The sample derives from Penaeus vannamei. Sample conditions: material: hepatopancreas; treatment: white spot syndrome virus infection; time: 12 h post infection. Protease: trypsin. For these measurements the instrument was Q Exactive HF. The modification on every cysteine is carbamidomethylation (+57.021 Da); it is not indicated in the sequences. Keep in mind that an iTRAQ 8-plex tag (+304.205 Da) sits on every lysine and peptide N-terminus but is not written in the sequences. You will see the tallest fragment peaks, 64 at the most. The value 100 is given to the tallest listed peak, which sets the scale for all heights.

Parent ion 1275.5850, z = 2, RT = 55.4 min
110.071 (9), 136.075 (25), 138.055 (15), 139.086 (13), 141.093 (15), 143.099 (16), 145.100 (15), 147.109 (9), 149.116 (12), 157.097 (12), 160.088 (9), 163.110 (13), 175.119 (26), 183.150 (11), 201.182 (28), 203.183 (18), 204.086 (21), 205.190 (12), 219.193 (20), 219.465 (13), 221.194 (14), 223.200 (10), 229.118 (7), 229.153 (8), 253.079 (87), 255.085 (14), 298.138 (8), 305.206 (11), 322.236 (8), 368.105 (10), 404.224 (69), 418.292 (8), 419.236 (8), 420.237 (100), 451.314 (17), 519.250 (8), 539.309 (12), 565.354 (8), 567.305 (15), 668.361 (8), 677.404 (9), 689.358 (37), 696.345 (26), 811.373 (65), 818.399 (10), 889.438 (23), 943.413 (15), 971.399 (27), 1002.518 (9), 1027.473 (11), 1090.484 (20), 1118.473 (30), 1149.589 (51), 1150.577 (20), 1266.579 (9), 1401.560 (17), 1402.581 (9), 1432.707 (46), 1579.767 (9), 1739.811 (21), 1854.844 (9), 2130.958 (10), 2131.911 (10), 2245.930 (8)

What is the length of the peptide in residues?
Peptide length = 19 residues.

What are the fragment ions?
175.119 (y1), 404.224 (y3), 519.250 (y4), 689.358 (y6), 818.399 (y7), 889.438 (y8), 1002.518 (y9), 1149.589 (y10), 1432.707 (y13), 1579.767 (y14), 1739.811 (y15), 1854.844 (y16), 2130.958 (y18), 420.237 (b1), 567.305 (b2), 696.345 (b3), 811.373 (b4), 971.399 (b5), 1118.473 (b6), 539.309 (a2), 668.361 (a3), 943.413 (a5), 1090.484 (a6), 1266.579 (precursor-H2O^2), 229.118 (internal-ID)

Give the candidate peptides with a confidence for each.
DFEDCFPADFIAEGIDQTR [confident]

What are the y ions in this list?
y1, y3, y4, y6, y7, y8, y9, y10, y13, y14, y15, y16 and y18.

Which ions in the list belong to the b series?
b1, b2, b3, b4, b5 and b6.

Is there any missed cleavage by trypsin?
No site was missed.